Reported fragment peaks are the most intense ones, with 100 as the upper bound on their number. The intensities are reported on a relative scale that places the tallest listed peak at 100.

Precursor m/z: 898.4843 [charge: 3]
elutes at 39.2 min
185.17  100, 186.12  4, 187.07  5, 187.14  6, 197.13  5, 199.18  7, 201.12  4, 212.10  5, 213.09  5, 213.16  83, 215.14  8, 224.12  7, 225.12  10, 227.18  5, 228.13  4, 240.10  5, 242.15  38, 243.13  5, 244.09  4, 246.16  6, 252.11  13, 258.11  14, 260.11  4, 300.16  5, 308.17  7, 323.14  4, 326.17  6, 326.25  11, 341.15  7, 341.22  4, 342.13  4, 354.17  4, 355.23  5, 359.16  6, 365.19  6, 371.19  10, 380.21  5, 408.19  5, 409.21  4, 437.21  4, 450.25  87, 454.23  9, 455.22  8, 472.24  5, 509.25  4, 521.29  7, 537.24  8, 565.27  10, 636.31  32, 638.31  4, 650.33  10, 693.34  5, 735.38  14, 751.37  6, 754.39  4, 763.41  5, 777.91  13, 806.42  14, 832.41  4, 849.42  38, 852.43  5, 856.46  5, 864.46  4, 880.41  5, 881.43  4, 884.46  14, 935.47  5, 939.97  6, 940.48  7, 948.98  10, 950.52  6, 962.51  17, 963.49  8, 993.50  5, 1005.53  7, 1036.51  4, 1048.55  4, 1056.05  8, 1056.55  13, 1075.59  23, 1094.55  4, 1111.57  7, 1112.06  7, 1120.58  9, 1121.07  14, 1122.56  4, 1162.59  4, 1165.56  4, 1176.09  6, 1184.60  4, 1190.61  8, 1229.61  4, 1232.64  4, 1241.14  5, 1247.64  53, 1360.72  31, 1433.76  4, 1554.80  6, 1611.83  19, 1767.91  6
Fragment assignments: 246.16 y2, 450.25 y4, 565.27 y5, 636.31 y6, 735.38 y7, 849.42 y8, 962.51 y9, 1075.59 y10, 1190.61 y11, 1247.64 y12, 1360.72 y13, 1554.80 y14, 777.91 y14(2+), 1611.83 y15, 806.42 y15(2+), 1767.91 y17, 884.46 y17(2+), 948.98 y18(2+), 1005.53 y19(2+), 1056.05 y20(2+), 1120.58 y21(2+), 1184.60 y22(2+), 1241.14 y23(2+), 213.16 b2, 326.25 b3, 939.97 y18-H2O(2+), 940.48 y18-NH3(2+), 1111.57 y21-H2O(2+), 1112.06 y21-NH3(2+), 1176.09 y22-NH3(2+), 1232.64 y23-NH3(2+), 185.17 a2, 187.07 internal EG, 187.14 internal TL-CO, 197.13 internal TL-H2O, 199.18 internal IL-CO, 215.14 internal TL, 224.12 internal GH(cam)-CO, 225.12 internal LE-H2O, 227.18 internal IL, 228.13 internal IN, 240.10 internal QE-H2O, 242.15 internal LQ, 243.13 internal LE, 244.09 internal ADG, 252.11 internal GH(cam), 258.11 internal QE, 300.16 internal LEG, 308.17 internal H(cam)L, 341.15 internal QET-H2O, 341.22 internal LIN, 355.23 internal ILQ, 359.16 internal QET, 365.19 internal GH(cam)L, 371.19 internal LQE, 1056.55 y20(2+) M+1, 1121.07 y21(2+) M+1
Candidate: VILQETLEGVGH(cam)LGDLINVADGFAR - highly likely, 90%
Modified residues: carbamidomethylation on H12
Monoisotopic mass: 2692.4184 Da
Precursor error: +4.7 ppm
Matched intensity: 80%
Cleavages seen: 20 of 24
Protein's organism: Nitrospira moscoviensis
Measured neutral mass: 2692.431 Da
Order not fixed by the main ion series: V1-I2, G9-V10, G22-F23, A24-R25

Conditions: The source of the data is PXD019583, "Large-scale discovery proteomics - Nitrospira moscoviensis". Source species: Nitrospira moscoviensis. Recorded for this sample: strain: M-1; genome: NZ_CP011801.1; material: cells; medium: NOB mineral salts medium with nitrite; setting: membrane bioreactor, steady state; extract: membrane protein fraction (DDM solubilised). Protease for the digest: trypsin. The measurements were made on Q Exactive.